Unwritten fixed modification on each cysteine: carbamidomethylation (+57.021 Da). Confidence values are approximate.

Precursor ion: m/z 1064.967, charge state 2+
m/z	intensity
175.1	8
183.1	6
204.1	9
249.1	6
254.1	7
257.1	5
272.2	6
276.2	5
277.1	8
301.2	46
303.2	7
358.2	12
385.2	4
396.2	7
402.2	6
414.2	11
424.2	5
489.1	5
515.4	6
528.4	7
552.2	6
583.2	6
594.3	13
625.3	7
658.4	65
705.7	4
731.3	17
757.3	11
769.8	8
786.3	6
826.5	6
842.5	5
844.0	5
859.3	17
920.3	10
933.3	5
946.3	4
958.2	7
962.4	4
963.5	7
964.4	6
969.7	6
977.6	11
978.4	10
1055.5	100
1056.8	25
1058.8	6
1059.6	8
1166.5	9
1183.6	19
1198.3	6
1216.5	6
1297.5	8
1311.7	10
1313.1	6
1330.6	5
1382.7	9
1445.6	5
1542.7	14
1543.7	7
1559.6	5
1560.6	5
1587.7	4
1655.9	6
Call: SSPLGQNDNS[Phospho]EYVPM[Oxidation]LPGK, probability 70% or SSPLGQNDNSEY[Phospho]VPM[Oxidation]LPGK, probability 25%
Protein: Insulin receptor substrate 4 (IRS4, O14654); Location: 817-835; Species: Homo sapiens; Observed mass: 2127.919 Da
Peak assignments, assuming the first:
- 175.1: b2
- 204.1: y2
- 254.1: b3-H2O
- 272.2: b3
- 301.2: y3
- 385.2: b4
- 396.2: y4-H2O
- 414.2: y4
- 424.2: b5-H2O
- 552.2: b6-H2O
- 658.4: y6
- 731.3: y13-H3PO4++
- 757.3: y7
- 920.3: y8 or y16-H2O++
- 1055.5: precursor-H2O++
- 1056.8: precursor-NH3++
- 1216.5: y10
- 1330.6: y11
- 1445.6: y12
- 1542.7: y13-NH3
- 1543.7: y13-NH3 13C
- 1559.6: y13
- 1560.6: y13 13C

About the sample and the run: Organisms in this study: Homo sapiens and Human coronavirus OC43. Native immunoprecipitation of endogenously tagged proteins from HEK293 cells, on-bead tryptic digestion; reverse-phase nanoLC (EasyNano 1200) coupled to Orbitrap Fusion Lumos. Conditions of this sample: strain: HEK293; material: cells. The digestion used trypsin. Instrument: Orbitrap Fusion Lumos (fragmentation by HCD). The fragment scans are low resolution (about ±0.5 m/z).